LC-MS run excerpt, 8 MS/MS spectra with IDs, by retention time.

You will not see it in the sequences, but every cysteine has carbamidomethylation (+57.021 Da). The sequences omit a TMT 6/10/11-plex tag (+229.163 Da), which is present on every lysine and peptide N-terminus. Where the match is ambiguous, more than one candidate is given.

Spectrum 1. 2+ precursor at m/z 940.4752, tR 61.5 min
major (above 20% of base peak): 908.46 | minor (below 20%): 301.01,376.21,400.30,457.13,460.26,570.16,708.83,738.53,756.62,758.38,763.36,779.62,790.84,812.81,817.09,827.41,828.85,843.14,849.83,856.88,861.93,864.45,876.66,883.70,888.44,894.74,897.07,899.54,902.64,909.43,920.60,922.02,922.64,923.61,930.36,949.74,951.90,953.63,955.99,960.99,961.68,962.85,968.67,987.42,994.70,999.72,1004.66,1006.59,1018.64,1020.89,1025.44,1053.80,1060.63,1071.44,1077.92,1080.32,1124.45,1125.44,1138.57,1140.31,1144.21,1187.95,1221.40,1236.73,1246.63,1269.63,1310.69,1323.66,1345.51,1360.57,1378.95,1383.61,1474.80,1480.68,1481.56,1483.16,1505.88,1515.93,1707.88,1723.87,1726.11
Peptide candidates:
- AVGIWHCGSCM(+15.99)K, 90%
Marked peaks:
- 827.41: y5+
- 987.42: y6+
- 1124.45: y7+
- 1310.69: y8+
- 400.30: b2+
- 1053.80: b7+
- 1125.44: y7+ isotope

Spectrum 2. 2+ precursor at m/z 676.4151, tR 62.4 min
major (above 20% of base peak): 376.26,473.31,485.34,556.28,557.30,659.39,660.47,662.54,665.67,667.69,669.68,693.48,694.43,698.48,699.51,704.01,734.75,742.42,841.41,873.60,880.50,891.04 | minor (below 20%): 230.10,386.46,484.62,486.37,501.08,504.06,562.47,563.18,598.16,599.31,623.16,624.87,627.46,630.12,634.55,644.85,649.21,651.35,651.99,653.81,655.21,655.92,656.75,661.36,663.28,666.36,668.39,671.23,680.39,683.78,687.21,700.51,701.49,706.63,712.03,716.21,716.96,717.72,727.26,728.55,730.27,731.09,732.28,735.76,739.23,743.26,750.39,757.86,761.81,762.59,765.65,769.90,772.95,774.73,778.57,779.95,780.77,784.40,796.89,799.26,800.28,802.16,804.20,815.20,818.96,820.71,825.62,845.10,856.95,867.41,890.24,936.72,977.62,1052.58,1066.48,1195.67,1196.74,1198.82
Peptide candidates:
- ALAAHPWK, 90%
Marked peaks:
- 376.26: y1+
- 562.47: y2+
- 659.39: y3+
- 867.41: y5+
- 485.34: b3+
- 556.28: b4+
- 693.48: b5+
- 667.69: precursor-H2O++
- 486.37: b3+ isotope

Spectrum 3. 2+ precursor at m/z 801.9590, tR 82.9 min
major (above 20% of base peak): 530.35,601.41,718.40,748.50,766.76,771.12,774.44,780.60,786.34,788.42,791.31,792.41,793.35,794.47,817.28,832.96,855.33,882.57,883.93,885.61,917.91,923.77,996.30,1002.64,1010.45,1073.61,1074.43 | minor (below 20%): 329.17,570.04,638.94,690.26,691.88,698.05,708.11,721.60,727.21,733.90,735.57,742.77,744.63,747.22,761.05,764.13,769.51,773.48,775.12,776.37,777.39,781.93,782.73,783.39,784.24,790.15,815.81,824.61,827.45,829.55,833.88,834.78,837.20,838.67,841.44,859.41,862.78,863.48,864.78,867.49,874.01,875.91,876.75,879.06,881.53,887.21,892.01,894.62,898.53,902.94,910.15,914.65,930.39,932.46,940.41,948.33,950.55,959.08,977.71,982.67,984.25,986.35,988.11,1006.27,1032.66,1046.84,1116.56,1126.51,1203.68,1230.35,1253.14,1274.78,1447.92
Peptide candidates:
- VAGNFHFAPGK, 99%
Marked peaks:
- 530.35: y3+
- 601.41: y4+
- 748.50: y5+
- 885.61: y6+
- 1032.66: y7+
- 1203.68: y9+
- 1274.78: y10+
- 329.17: b1+
- 718.40: b5+
- 1002.64: b7+
- 1073.61: b8+
- 793.35: precursor-H2O++
- 1074.43: b8+ isotope

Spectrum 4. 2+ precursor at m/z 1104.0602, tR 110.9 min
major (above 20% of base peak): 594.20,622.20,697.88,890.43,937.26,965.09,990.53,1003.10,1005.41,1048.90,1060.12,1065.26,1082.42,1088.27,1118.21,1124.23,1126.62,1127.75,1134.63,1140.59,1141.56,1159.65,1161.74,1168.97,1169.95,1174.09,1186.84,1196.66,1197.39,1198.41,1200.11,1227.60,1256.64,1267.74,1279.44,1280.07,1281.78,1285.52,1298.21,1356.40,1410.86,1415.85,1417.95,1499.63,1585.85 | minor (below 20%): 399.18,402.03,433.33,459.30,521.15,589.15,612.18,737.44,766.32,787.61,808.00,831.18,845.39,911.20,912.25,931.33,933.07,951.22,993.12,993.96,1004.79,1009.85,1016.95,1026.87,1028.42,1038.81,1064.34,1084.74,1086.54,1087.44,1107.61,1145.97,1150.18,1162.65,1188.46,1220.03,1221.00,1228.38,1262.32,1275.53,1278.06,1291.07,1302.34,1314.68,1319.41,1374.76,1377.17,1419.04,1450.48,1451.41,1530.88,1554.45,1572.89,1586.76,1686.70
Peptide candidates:
- TAGYPNVNIHNFTTSWR, 90%
Marked peaks:
- 1161.74: y9+
- 1275.53: y10+
- 1374.76: y11+
- 1585.85: y13+
- 459.30: b3+
- 622.20: b4+
- 1159.65: b9+
- 1410.86: b11+
- 1162.65: y9+ isotope
- 1586.76: y13+ isotope

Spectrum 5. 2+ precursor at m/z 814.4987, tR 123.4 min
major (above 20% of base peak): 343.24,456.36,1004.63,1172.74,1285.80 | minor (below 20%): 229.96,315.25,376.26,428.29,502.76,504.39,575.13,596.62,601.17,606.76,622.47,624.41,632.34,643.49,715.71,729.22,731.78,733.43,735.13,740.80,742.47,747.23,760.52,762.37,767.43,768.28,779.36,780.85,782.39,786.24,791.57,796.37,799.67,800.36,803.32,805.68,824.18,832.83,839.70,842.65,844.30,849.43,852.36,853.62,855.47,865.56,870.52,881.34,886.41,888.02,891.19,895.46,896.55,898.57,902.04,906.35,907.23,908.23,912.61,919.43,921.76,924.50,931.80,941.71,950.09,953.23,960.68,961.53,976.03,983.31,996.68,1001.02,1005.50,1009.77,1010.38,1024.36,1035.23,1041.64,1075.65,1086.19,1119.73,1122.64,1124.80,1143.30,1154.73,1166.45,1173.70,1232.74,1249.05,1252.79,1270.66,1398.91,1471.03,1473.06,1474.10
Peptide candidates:
- ILPAPQFGAQK, 99%
Marked peaks:
- 376.26: y1+
- 504.39: y2+
- 632.34: y4+
- 1004.63: y7+
- 502.76: y7++
- 1075.65: y8+
- 1172.74: y9+
- 1285.80: y10+
- 343.24: b1+
- 456.36: b2+
- 624.41: b4+
- 996.68: b7+
- 1124.80: b9+
- 1252.79: b10+
- 315.25: a1+
- 428.29: a2+
- 805.68: precursor-H2O++
- 1005.50: y7+ isotope
- 1173.70: y9+ isotope

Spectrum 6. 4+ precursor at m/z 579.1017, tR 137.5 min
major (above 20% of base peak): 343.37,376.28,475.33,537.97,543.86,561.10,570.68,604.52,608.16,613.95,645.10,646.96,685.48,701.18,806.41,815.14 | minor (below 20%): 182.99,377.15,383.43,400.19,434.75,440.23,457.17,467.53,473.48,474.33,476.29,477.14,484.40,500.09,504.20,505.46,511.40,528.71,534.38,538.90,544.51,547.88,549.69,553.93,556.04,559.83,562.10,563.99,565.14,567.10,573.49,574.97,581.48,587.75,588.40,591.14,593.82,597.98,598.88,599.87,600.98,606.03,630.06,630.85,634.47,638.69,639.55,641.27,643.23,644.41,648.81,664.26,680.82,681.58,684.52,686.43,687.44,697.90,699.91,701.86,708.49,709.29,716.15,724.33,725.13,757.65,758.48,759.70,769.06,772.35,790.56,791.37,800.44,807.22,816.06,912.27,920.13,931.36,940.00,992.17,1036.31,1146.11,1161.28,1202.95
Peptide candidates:
- RESVLTATSILNNPIVK, 99%
Marked peaks:
- 376.28: y1+
- 475.33: y2+
- 588.40: y3+
- 685.48: y4+
- 343.37: y4++
- 400.19: y5++
- 570.68: y8++
- 613.95: y9++
- 699.91: y11++
- 544.51: b8++
- 644.41: b10++
- 815.14: b13++
- 920.13: b15++
- 701.18: b11++ or b4+
- 574.97: precursor-H2O++++
- 377.15: y1+ isotope
- 476.29: y2+ isotope
- 686.43: y4+ isotope

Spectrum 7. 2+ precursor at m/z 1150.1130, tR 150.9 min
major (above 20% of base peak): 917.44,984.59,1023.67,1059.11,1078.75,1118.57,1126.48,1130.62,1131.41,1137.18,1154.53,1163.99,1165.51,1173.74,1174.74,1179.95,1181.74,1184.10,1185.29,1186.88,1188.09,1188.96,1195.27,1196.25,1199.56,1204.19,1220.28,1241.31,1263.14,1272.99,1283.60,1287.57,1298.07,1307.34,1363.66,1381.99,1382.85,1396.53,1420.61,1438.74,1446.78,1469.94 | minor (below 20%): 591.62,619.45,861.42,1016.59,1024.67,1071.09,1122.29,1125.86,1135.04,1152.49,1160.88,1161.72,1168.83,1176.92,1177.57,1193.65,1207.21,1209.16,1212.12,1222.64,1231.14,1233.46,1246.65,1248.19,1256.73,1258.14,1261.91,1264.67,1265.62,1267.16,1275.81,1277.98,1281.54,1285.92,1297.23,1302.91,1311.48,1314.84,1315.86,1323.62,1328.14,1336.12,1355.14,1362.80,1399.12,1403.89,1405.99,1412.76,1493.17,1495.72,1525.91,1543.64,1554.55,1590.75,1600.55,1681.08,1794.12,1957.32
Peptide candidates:
- LYIQNYTSAVPGTCLTIR, 90%
Marked peaks:
- 917.44: y8+
- 1016.59: y9+
- 1275.81: y12+
- 1438.74: y13+
- 1794.12: y16+
- 619.45: b3+
- 861.42: b5+
- 1283.60: b9+
- 1382.85: b10+

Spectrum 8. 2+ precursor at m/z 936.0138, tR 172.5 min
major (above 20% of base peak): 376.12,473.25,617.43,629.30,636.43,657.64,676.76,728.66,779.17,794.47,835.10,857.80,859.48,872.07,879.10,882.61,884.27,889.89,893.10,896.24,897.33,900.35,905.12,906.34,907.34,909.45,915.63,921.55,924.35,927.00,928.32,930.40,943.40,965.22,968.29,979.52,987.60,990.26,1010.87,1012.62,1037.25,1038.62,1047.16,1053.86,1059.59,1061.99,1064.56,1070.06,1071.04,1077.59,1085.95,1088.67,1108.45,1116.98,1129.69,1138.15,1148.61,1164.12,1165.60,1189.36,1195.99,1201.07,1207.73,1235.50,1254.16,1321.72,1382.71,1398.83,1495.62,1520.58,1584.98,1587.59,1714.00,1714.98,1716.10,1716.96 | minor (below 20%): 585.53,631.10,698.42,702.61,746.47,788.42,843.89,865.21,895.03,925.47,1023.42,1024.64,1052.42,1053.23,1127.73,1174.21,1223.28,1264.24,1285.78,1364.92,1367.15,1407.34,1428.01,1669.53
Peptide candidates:
- GGELCLSMASFLK, 99%
Marked peaks:
- 376.12: y1+
- 636.43: y3+
- 794.47: y5+
- 1012.62: y7+
- 1285.78: y9+
- 1398.83: y10+
- 1584.98: y12+
- 473.25: b3+
- 746.47: b5+
- 859.48: b6+
- 1077.59: b8+
- 1148.61: b9+
- 1235.50: b10+
- 1382.71: b11+
- 1495.62: b12+
- 1059.59: b8-H2O+
- 927.00: precursor-H2O++

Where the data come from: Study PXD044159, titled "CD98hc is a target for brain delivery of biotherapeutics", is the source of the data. The biological source of the sample is Homo sapiens. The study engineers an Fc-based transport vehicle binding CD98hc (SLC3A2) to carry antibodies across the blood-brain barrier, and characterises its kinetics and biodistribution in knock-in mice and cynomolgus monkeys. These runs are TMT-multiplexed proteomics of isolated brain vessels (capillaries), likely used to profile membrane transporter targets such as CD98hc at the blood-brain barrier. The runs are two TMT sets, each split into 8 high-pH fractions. Proteins were cut into peptides with trypsin. Instrument: Orbitrap Fusion; fragmentation: CID. Expect fragment mass errors of up to 0.5 m/z.